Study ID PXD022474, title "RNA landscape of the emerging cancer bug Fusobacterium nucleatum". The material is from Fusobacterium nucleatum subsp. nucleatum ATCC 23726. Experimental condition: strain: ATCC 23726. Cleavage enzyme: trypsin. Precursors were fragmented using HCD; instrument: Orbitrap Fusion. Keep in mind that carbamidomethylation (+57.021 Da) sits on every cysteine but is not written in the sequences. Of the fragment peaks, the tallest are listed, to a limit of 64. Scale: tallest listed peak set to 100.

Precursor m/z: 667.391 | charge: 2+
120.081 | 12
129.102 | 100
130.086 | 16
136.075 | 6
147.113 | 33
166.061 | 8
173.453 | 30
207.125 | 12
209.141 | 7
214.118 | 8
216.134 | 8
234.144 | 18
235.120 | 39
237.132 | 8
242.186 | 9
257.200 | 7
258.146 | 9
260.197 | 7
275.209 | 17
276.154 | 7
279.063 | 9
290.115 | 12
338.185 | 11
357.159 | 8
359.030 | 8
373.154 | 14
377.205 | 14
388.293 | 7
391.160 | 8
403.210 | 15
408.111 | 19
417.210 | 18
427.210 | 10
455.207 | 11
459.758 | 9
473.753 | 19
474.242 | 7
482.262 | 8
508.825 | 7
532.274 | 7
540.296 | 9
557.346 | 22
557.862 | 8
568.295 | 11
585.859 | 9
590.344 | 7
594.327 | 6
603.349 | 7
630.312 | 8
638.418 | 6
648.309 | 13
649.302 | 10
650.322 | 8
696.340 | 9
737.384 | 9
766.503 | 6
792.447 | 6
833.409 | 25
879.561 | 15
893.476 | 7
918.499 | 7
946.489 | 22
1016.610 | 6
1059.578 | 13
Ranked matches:
1. YGPHIQHLLKK (secure)
Theoretical neutral mass: 1332.7666 Da | Explained intensity: 49% | Observed mass: 1332.767 Da | Residues the ladder does not order: none
Annotated peaks: 129.10 = y1-18, 130.09 = y1-17, 136.08 = immonium Y, 147.11 = y1, 257.20 = y2-18, 275.21 = y2, 388.29 = y3, 417.21 = b7(2+), 427.21 = a4, 455.21 = b4, 473.75 = b8(2+), 508.83 = y8(2+), 540.30 = a5, 557.35 = y9(2+), 568.30 = b5, 585.86 = y10(2+), 594.33 = b10(2+), 696.34 = b6, 766.50 = y6, 833.41 = b7, 879.56 = y7, 918.50 = a8, 946.49 = b8, 1059.58 = b9